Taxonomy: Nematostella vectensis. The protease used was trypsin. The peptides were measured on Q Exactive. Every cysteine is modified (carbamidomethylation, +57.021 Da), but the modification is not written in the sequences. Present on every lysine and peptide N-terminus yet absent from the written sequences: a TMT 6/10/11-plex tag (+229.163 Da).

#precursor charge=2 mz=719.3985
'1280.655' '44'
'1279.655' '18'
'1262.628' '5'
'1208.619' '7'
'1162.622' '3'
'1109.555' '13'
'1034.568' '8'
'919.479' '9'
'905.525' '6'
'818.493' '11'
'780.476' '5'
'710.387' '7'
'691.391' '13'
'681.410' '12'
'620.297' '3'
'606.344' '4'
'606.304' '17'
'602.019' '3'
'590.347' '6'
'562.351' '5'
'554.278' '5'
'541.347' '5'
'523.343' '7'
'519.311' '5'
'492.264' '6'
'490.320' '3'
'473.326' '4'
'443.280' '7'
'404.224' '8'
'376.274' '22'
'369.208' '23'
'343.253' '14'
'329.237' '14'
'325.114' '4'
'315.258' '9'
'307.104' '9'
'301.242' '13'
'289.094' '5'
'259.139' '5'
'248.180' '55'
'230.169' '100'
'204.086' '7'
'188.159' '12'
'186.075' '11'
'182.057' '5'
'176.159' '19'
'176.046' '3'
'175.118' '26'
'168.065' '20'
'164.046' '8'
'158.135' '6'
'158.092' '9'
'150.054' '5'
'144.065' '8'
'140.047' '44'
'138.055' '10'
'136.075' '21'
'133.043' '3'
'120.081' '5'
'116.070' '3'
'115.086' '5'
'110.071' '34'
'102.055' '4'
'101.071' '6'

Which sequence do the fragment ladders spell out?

Neutral precursor mass: 1436.782 Da, from m/z 719.3985 at charge 2+.

y ladder, starting at 19.018 for water plus a proton, read from the C-terminus:
y1 175.118: +156.100 = R
y3 404.224: +229.106 = a mass that would fit Q + T
y5 620.297: +216.073 = a mass that would fit D + T, or E + S
y? 919.479: +299.182 = a mass that would fit L/I + W
y? 1109.555: +190.076 = W(+3.99)
Last y -> MH+ (whole peptide): 328.23 = V with the terminal +229.16

b series | from N-terminus | start H+ (1.007):
b1 329.237: +328.230 = V with the terminal +229.16
b2 519.311: +190.074 = W(+3.99)
b3 606.344: +87.033 = S
b5 818.493: +212.149 = a mass that would fit L/I + V
b6 905.525: +87.032 = S
b7 1034.568: +129.043 = E
b8 1162.622: +128.054 = Q
Taking water and the last b ion from MH+ leaves 257.16 = a mass that would fit R + T

Across the two ladders, b 1162.622 to the complement of y 175.118: 101.06 = T

These singly charged ions give only part of the sequence: VW[Trp->Kynurenin]S(212.149 Da)SEQTR.

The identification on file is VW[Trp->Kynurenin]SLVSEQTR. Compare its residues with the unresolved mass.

LV accounts for the 212.149 gap (calc. 212.152).
Peptide mass: 1436.783 Da (calculated).

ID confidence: highly likely
Peak identities: Imm-Q 101.07, Imm-E 102.06, y1-17 158.09, y1 175.12, cleaved tag 230.17, y2-17 259.14, a1 301.24, b1 329.24, y3 404.22, b2 519.31, b3 606.34, y5 620.30, precursor-18^2+ 710.39, b5 818.49, b6 905.53, y8 919.48, b7 1034.57, y9 1109.56, b8 1162.62